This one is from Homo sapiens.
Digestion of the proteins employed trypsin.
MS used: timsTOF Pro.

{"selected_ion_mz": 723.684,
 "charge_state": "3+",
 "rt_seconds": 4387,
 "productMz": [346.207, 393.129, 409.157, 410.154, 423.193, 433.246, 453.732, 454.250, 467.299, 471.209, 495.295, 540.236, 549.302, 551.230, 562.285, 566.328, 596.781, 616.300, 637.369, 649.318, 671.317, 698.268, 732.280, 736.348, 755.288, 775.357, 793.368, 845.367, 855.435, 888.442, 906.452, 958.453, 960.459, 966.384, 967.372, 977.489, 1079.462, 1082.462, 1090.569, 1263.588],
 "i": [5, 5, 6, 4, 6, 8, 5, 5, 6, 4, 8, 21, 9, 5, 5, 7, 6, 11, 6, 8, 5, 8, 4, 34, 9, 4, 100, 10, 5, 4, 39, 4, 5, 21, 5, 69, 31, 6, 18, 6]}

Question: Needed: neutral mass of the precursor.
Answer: 2168.030 Da = 3 × (m/z − 1.00728).

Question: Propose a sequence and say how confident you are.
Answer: SFC[+71.0371]SMAGPNLIAIGSSESAQK
ID confidence: 0.99

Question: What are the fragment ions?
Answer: 346.207: y3, 393.129: internal C[+71.0371]SM, 409.157: b3, 433.246: y4, 453.732: y9++, 562.285: y5, 649.318: y6, 698.268: b6, 736.348: y7, 755.288: b7, 775.357: y8-H2O, 793.368: y8, 888.442: y9-H2O, 906.452: y9, 960.459: y10-NH3, 966.384: b9, 977.489: y10, 1079.462: b10, 1090.569: y11, 1263.588: b12